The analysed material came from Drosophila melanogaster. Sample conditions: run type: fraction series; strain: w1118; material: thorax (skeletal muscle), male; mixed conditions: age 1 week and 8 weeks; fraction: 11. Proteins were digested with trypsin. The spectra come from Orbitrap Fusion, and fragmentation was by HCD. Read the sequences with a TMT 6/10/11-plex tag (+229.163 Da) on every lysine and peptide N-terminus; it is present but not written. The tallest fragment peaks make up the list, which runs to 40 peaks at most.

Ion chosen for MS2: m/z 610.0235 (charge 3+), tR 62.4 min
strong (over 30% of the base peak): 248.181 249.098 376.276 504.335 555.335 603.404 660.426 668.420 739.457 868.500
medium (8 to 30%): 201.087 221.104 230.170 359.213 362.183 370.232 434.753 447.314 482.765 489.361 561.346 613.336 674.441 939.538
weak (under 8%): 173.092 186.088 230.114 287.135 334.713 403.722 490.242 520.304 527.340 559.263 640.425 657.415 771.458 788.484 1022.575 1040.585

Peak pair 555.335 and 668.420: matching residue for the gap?
Peak-to-peak difference 113.085; matches leucine or isoleucine (L/I), residue mass 113.084.

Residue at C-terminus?
Lysine, K.

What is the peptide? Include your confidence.
1) EPVIAEATQGVGAK (99%)

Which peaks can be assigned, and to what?
173.092 = AT internal, 186.088 = QG internal, 201.087 = AE internal, 230.114 = TQ internal, 230.170 = whole tag, 287.135 = TQG internal, 359.213 = b1, 376.276 = y1, 447.314 = y2, 504.335 = y3, 527.340 = a3, 555.335 = b3, 603.404 = y4, 640.425 = a4, 660.426 = y5, 668.420 = b4, 739.457 = b5, 771.458 = y6-NH3, 788.484 = y6, 868.500 = b6, 939.538 = b7, 1022.575 = b8-H2O, 1040.585 = b8

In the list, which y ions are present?
y1, y2, y3, y4, y5 and y6.